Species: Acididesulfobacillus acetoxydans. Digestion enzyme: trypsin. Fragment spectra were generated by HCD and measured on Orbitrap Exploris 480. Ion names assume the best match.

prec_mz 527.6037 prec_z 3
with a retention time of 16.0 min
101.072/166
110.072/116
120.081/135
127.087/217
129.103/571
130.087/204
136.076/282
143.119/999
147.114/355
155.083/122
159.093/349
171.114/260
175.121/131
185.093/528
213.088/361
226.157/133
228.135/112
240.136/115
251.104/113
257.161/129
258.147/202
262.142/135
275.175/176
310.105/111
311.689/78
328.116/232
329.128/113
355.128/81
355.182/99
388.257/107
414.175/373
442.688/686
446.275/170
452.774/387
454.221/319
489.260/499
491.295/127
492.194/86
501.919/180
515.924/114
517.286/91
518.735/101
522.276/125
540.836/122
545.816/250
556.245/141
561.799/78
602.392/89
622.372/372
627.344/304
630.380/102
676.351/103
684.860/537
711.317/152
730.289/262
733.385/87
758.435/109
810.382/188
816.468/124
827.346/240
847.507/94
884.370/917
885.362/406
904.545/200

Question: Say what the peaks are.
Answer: y1 +K at 147.11, y2 +Q at 275.18, y3 +I at 388.26, y5 +PH at 622.37, y5++ at 311.69, y8 +GPK at 904.55, y8++ at 452.77, y9++ +W at 545.82, y10++ +Y at 627.34, y11++ +D at 684.86, y12++ +P at 733.39, y12+++ at 489.26, b2 +DP at 213.09, b3 +D at 328.12, y1-H2O at 129.10, y1-NH3 at 130.09, y2-H2O at 257.16, y2-NH3 at 258.15, y11-NH3++ at 676.35, b3-H2O at 310.11, a2 at 185.09, imm(Q) at 101.07, imm(H) at 110.07, imm(Y) at 136.08, imm(W) at 159.09

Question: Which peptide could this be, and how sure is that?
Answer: DPDYWGPKPHIQK - 0.99